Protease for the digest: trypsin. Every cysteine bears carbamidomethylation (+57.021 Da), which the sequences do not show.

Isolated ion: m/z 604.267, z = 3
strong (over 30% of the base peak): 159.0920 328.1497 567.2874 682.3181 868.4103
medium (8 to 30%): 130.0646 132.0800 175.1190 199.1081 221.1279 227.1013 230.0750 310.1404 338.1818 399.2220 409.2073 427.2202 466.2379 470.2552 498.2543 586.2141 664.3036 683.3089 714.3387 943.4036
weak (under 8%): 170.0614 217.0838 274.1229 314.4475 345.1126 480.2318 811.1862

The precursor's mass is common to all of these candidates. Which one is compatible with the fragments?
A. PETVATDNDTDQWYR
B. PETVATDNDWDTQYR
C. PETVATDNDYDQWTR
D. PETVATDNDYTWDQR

B - PETVATDNDWDTQYR. Matches (b and y ions) = 9 for A, 12 for B, 8 for C and 8 for D.

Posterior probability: 99%
Annotation: 175.12 -> y1, 338.18 -> y2, 466.24 -> y3, 567.29 -> y4, 682.32 -> y5, 868.41 -> y6, 227.10 -> b2, 328.15 -> b3, 427.22 -> b4, 498.25 -> b5, 714.34 -> b7, 943.40 -> b9, 664.30 -> y5-H2O, 310.14 -> b3-H2O, 409.21 -> b4-H2O, 199.11 -> a2, 399.22 -> a4, 217.08 -> int(TD), 230.08 -> int(DN), 159.09 -> imm. W